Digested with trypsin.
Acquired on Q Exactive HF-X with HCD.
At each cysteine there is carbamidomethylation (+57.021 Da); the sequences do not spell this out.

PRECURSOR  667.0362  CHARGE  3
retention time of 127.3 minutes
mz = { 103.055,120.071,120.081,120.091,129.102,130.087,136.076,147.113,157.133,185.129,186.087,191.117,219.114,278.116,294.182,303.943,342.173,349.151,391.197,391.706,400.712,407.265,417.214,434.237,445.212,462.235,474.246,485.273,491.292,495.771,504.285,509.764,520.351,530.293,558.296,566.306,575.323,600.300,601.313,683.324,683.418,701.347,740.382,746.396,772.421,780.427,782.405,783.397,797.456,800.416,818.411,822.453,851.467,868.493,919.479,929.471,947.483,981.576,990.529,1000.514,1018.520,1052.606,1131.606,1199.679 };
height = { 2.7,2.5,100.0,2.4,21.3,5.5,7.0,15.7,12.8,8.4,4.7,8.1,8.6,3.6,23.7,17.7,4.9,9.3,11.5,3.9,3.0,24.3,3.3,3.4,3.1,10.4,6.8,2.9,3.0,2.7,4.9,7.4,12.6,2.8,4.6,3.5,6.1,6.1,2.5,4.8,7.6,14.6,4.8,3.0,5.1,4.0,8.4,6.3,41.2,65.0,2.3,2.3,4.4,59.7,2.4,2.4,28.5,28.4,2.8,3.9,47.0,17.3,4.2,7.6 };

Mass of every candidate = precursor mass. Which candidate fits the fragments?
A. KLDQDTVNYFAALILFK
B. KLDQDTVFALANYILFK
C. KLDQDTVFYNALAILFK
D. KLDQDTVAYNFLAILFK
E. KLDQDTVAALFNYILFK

B, peptide KLDQDTVFALANYILFK.

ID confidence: high
Annotation: 147.11 y1, 294.18 y2, 407.27 y3, 520.35 y4, 683.42 y5, 797.46 y6, 868.49 y7, 981.58 y8, 491.29 y8^2, 1052.61 y9, 1199.68 y10, 485.27 b4, 600.30 b5, 701.35 b6, 800.42 b7, 400.71 b7^2, 947.48 b8, 474.25 b8^2, 1018.52 b9, 509.76 b9^2, 1131.61 b10, 566.31 b10^2, 740.38 b13^2, 129.10 y1-H2O, 130.09 y1-NH3, 780.43 y6-NH3, 851.47 y7-NH3, 342.17 b6-H2O^2, 782.41 b7-H2O, 391.71 b7-H2O^2, 929.47 b8-H2O, 1000.51 b9-H2O, 772.42 a7, 990.53 a9, 157.13 int(AL-CO), 185.13 int(AL), 186.09 int(AN), 191.12 int(FA-CO), 219.11 int(FA), 278.12 int(NY), 349.15 int(ANY), 391.20 int(NYI), 462.24 int(LANY), 504.29 int(NYIL), 120.08 immonium F, 136.08 immonium Y